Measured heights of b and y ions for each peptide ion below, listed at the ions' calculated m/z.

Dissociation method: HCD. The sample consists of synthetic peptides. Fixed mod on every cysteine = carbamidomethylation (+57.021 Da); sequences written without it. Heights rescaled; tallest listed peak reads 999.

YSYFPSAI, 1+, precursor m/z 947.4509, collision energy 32
```
132.102:58 = y1
203.139:129 = y2
251.103:239 = b2
290.171:165 = y3
387.224:999 = y4
414.166:115 = b3
534.292:178 = y5
561.234:15 = b4
```

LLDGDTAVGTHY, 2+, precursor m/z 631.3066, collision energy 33
```
182.081:810 = y1
227.175:361 = b2
319.140:504 = y2
342.202:76 = b3
420.188:136 = y3
477.209:492 = y4
576.278:297 = y5
647.315:206 = y6
748.362:279 = y7
863.389:43 = y8
920.411:303 = y9
1035.438:999 = y10
1148.522:177 = y11
```

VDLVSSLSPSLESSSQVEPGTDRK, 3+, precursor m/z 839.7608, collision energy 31
```
147.113:75 = y1
215.103:339 = b2
303.214:159 = y2
328.187:999 = b3
337.185:37 = y6^2+
418.241:31 = y3
427.255:72 = b4
519.289:23 = y4
576.310:24 = y5
673.363:779 = y6
710.339:41 = y13^2+
714.403:28 = b7
766.881:39 = y14^2+
802.405:269 = y7
810.397:42 = y15^2+
858.924:772 = y16^2+
901.474:147 = y8
902.440:537 = y17^2+
958.982:221 = y18^2+
1002.498:288 = y19^2+
1029.532:80 = y9
1046.014:969 = y20^2+
1095.548:229 = y21^2+
1116.564:87 = y10
1152.090:31 = y22^2+
1203.596:72 = y11
1209.603:33 = y23^2+
1290.628:179 = y12
1419.671:106 = y13
1619.787:30 = y15
1716.840:100 = y16
```

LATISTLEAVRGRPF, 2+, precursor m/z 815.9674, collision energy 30
```
166.086:41 = y1
185.128:202 = b2
263.139:310 = y2
286.176:350 = b3
399.260:65 = b4
401.738:202 = y7^2+
476.262:203 = y4
587.340:47 = b6
616.841:62 = y11^2+
684.902:999 = b13^2+
723.907:137 = y13^2+
733.428:118 = b14^2+
759.425:106 = y14^2+
802.468:128 = y7
931.511:46 = y8
1155.673:95 = b11
1232.675:54 = y11
```

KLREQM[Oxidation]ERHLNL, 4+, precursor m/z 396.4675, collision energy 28
```
132.102:410 = y1
246.145:120 = y2
326.698:27 = y5^2+
408.880:303 = b9^3+
446.575:222 = b10^3+
447.895:70 = y10^3+
484.589:999 = b11^3+
485.589:542 = y11^3+
544.287:126 = b8^2+
612.817:539 = b9^2+
669.359:150 = b10^2+
```

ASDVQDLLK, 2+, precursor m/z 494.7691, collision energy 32
```
147.113:265 = y1
159.076:501 = b2
260.197:190 = y2
274.103:321 = b3
308.687:6 = y5^2+
358.221:61 = y6^2+
373.172:43 = b4
373.281:191 = y3
459.251:16 = y8^2+
488.308:297 = y4
501.230:8 = b5
616.366:696 = y5
715.435:646 = y6
729.341:13 = b7
830.462:999 = y7
917.494:394 = y8
```

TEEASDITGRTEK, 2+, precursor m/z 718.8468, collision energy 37
```
147.113:77 = y1
231.098:999 = b2
276.155:27 = y2
346.190:8 = y6^2+
360.140:398 = b3
377.203:47 = y3
402.732:35 = y7^2+
431.177:79 = b4
460.246:13 = y8^2+
503.762:50 = y9^2+
518.209:9 = b5
533.304:25 = y4
539.280:59 = y10^2+
590.326:210 = y5
603.802:51 = y11^2+
633.236:28 = b6
668.323:19 = y12^2+
691.373:534 = y6
804.457:448 = y7
919.484:298 = y8
1006.516:579 = y9
1060.491:95 = b10
1077.553:407 = y10
1206.596:338 = y11
1290.581:22 = b12
1335.639:16 = y12
```

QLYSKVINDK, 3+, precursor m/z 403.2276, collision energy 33
```
147.113:661 = y1
242.150:45 = b2
245.137:15 = y4^2+
262.140:619 = y2
358.719:112 = y6^2+
376.183:999 = y3
402.235:164 = y7^2+
405.213:25 = b3
483.766:107 = y8^2+
489.267:839 = y4
588.335:682 = y5
716.430:137 = y6
719.409:19 = b6
803.462:161 = y7
```

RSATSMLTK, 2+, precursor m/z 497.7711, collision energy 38
```
147.113:999 = y1
248.160:411 = y2
503.257:449 = b5
634.298:959 = b6
747.382:418 = b7
848.429:162 = b8
```

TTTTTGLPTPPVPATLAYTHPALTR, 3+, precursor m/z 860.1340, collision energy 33
```
175.119:19 = y1
203.103:48 = b2
276.167:11 = y2
304.150:7 = b3
347.703:3 = y6^2+
389.251:6 = y3
405.198:9 = b4
460.288:4 = y4
479.759:3 = y8^2+
506.246:2 = b5
515.277:4 = y9^2+
557.341:86 = y5
563.267:14 = b6
571.819:3 = y10^2+
676.351:18 = b7
694.399:34 = y6
706.388:102 = y13^2+
755.922:15 = y14^2+
795.447:37 = y7
804.449:28 = y15^2+
852.975:999 = y16^2+
903.499:16 = y17^2+
952.025:45 = y18^2+
958.510:47 = y8
1008.568:10 = y19^2+
1029.548:50 = y9
1142.632:19 = y10
1167.626:4 = b12
1243.679:19 = y11
1314.716:12 = y12
1411.769:231 = y13
1510.838:16 = y14
1607.890:44 = y15
1704.943:21 = y16
```

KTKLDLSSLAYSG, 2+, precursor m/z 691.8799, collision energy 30
```
163.071:611 = y2
230.150:80 = b2
326.135:416 = y3
358.245:46 = b3
393.740:13 = b7^2+
397.172:41 = y4
437.256:58 = b8^2+
471.329:75 = b4
493.798:136 = b9^2+
510.256:23 = y5
529.316:286 = b10^2+
586.356:125 = b5
610.848:172 = b11^2+
654.364:117 = b12^2+
699.440:173 = b6
786.472:113 = b7
873.504:161 = b8
986.588:283 = b9
1057.625:999 = b10
1153.610:13 = y11
1220.688:194 = b11
1254.658:17 = y12
```

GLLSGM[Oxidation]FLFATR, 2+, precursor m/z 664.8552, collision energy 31
```
171.113:348 = b2
175.119:109 = y1
276.167:127 = y2
284.197:209 = b3
347.204:270 = y3
371.229:93 = b4
428.250:8 = b5
451.234:41 = y7^2+
479.744:19 = y8^2+
494.272:538 = y4
523.260:41 = y9^2+
575.286:19 = b6
579.802:103 = y10^2+
607.356:354 = y5
722.354:24 = b7
754.425:503 = y6
835.438:7 = b8
901.460:148 = y7
958.482:539 = y8
982.507:287 = b9
1045.514:999 = y9
1158.598:163 = y10
```

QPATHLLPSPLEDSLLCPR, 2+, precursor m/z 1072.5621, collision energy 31
```
175.119:20 = y1
272.172:72 = y2
432.202:79 = y3
535.262:51 = b5
545.286:15 = y4
648.346:71 = b6
745.403:555 = y6
761.430:115 = b7
860.429:54 = y7
960.006:17 = y17^2+
1008.533:27 = y18^2+
1199.609:85 = y10
1286.641:29 = y11
1383.694:999 = y12
1496.778:229 = y13
1609.862:71 = y14
```